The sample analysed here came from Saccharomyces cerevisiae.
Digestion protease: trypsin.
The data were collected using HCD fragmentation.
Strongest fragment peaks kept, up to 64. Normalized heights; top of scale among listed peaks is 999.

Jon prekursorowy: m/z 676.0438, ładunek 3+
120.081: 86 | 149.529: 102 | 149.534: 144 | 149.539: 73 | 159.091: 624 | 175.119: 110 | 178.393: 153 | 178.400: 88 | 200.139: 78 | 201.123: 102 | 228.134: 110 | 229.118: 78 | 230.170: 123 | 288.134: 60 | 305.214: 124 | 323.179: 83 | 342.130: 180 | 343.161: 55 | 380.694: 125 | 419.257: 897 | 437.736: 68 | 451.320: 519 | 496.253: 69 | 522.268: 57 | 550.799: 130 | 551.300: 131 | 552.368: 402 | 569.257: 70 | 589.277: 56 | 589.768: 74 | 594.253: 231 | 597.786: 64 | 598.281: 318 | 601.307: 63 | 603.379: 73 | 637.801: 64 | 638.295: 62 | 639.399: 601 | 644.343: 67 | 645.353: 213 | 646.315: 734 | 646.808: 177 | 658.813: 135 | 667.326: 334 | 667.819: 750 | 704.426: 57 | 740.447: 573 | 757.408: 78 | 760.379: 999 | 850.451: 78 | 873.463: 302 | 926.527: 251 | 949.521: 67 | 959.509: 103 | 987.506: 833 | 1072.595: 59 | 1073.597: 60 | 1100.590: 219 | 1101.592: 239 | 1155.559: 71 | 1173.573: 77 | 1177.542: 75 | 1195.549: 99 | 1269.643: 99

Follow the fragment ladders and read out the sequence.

The 3+ precursor at m/z 676.0438 corresponds to a neutral mass of 2025.110 Da.

With water plus a proton (19.018) as the starting point, the y ladder from the C-terminus reads:
y1 451.320: +432.302 = K(+304.21)
y2 552.368: +101.048 = T
y3 639.399: +87.031 = S
y4 740.447: +101.048 = T
y5 926.527: +186.080 = W
Taking the last y ion from MH+ leaves 1099.59 = a gap, left open

b series from the N-terminal end, starting value H+ (1.007):
b1 419.257: +418.250 = N with the terminal +304.21
b3 645.353: +226.096 = possibly E + P
b4 760.379: +115.026 = D
b5 873.463: +113.084 = L/I
b6 987.506: +114.043 = N
b7 1100.590: +113.084 = L/I

These steps get as far as (tmtpro)-N<gap 226.096>DLNLWTSTK(tmtpro), leaving the gaps open. I and L are not distinguished.

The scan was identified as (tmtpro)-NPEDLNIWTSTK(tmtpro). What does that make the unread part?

PE weighs 226.095, for the gap of 226.096.
Its calculated mass is 2025.103 Da, and the precursor gives 2025.110.

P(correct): 0.99
Matched peaks: 159.091: imm(W) | 200.139: LN-CO internal | 201.123: DL-CO internal | 228.134: LN internal | 229.118: DL internal | 288.134: WT internal | 305.214: intact tag | 342.130: PED internal | 343.161: DLN internal | 419.257: b1 | 451.320: y1 | 552.368: y2 | 569.257: PEDLN internal | 639.399: y3 | 645.353: b3 | 740.447: y4 | 760.379: b4 | 873.463: b5 | 926.527: y5 | 959.509: a6 | 987.506: b6 | 1072.595: a7 | 1073.597: a7 M+1 | 1100.590: b7 | 1101.592: b7 M+1 | 1269.643: b8-NH3